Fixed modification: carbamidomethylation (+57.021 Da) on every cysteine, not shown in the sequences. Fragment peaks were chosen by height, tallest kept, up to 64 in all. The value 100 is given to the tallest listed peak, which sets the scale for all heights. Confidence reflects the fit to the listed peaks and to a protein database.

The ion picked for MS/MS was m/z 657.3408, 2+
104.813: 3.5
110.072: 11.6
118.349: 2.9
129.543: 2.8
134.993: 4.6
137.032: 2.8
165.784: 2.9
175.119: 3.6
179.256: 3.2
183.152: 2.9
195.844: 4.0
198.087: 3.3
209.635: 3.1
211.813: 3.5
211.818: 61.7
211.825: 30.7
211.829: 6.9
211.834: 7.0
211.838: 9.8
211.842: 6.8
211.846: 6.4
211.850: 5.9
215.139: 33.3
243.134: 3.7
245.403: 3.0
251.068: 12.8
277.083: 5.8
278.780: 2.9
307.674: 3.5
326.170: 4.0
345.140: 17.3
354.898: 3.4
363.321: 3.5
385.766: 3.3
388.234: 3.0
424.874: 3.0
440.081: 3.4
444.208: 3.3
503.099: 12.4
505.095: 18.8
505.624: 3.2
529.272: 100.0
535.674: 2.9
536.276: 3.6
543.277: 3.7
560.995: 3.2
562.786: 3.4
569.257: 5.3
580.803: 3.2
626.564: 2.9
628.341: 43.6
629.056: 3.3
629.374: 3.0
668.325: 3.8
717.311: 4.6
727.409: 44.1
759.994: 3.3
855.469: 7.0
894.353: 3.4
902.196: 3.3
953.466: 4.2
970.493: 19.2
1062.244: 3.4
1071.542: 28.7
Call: EITN[+0.9840]QVVPQER
Probability correct: 0.98
Not ruled out: none
Cleavages seen: 7 of 10
Protein match: E3 ubiquitin-protein ligase RNF216 (RNF216, Q9NWF9)
Taxon: Homo sapiens
Residues whose order the peaks leave open: E1-I2, P8-E10
Annotated peaks: y1+ (175.119), y4+ (529.272), y5+ (628.341), y6+ (727.409), y7+ (855.469), y8+ (970.493), y9+ (1071.542), y9++ (536.276), b2+ (243.134), y8-NH3+ (953.466), b3-H2O+ (326.170), b5-H2O+ (569.257), b6-H2O+ (668.325), a2+ (215.139), int(TN[+0.9840]Q) (345.140), int(TN[+0.9840]QV) (444.208)

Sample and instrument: Derived from Homo sapiens. Conditions of this sample: strain: U2OS; material: cells; extract: SUMO-modified peptides enriched; method: Q Exactive HF, fractionated; fraction: fraction 0. Proteins were digested with trypsin. The peptide ions were fragmented by HCD.